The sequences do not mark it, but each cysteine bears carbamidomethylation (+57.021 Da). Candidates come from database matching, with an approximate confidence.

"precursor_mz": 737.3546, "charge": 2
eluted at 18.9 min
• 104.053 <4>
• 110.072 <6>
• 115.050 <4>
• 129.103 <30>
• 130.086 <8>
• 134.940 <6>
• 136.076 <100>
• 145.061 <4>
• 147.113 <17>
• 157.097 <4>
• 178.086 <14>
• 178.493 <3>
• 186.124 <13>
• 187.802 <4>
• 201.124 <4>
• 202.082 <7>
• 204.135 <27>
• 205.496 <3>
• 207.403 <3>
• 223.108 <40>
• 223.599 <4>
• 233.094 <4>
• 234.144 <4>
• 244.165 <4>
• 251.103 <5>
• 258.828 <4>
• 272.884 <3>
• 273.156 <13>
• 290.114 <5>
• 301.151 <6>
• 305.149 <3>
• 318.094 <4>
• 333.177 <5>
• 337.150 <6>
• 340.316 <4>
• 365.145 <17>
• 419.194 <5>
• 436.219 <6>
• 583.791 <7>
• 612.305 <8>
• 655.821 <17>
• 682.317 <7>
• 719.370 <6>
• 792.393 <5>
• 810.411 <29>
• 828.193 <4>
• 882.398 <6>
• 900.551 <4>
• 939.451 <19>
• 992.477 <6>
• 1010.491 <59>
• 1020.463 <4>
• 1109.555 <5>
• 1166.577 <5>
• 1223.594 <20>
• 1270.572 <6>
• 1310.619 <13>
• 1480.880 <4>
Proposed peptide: YSGGVAEYRASEGK
Confidence: high, 99%
Formula: C63H96N18O23
Mass error: +3.4 ppm
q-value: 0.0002
From protein: GMP reductase 2 (Gmpr2, Q99L27)
Protein positions: 278-291
Observed mass: 1472.695 Da
Order taken from the database: Y8-S11
Marked peaks: internal GG = 115.050 | y_1-H2O = 129.103 | y_1-NH3 = 130.086 | imm. Y = 136.076 | internal SG = 145.061 | y_1 = 147.113 | internal GV = 157.097 | y_2-H2O = 186.124 | internal SGG = 202.082 | y_2 = 204.135 | a_2 = 223.108 | b_2-H2O = 233.094 | b_2 = 251.103 | b_3-H2O = 290.114 | internal SGGV = 301.151 | y_3 = 333.177 | a_4 = 337.150 | b_4 = 365.145 | y_11 2+ = 583.791 | y_12 2+ = 612.305 | y_13 2+ = 655.821 | y_7-H2O = 792.393 | y_7 = 810.411 | y_8 = 939.451 | y_9-H2O = 992.477 | y_9 = 1010.491 | y_10 = 1109.555 | y_11 = 1166.577 | y_12 = 1223.594 | b_12 = 1270.572

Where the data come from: The specimen is from Mus musculus. Conditions of this sample: treatment: germ-free. The proteins underwent trypsin digestion. Fragment ions were generated by HCD.